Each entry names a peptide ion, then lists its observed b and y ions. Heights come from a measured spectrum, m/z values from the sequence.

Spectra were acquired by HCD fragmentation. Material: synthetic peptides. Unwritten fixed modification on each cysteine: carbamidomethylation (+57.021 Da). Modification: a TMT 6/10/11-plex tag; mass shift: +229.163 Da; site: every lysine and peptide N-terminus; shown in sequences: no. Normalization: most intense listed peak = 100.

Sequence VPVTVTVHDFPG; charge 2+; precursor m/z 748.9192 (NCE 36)
173.0921 20 y2
320.1605 7 y3
329.2386 39 b1
525.3598 11 b3
531.8291 15 b8^2
572.2463 6 y5
589.3425 100 b9^2
626.4075 18 b4
662.8768 8 b10^2
711.4031 8 b11^2
725.4759 19 b5
826.5236 39 b6
925.5920 29 b7
1168.5997 2 y11
1177.6779 2 b9

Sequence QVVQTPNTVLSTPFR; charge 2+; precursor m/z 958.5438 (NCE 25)
175.1190 15 y1
358.2288 91 b1
419.2401 39 y3
457.2972 93 b2
520.2878 12 y4
556.3656 88 b3
607.3198 15 y5
684.4242 75 b4
720.4039 13 y6
785.4719 82 b5
1097.6152 10 b8
1131.6157 100 y10
1196.6836 19 b9
1232.6633 67 y11
1360.7219 67 y12
1396.7998 13 b11
1459.7904 78 y13
1497.8474 25 b12
1558.8588 49 y14

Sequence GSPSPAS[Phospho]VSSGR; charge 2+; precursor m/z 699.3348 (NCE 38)
175.1190 38 y1
232.1404 13 y2
287.1917 36 b1
319.1725 15 y3
374.2237 100 b2
406.2045 24 y4
471.2765 3 b3
505.2729 33 y5
558.3085 83 b4
726.3984 14 b6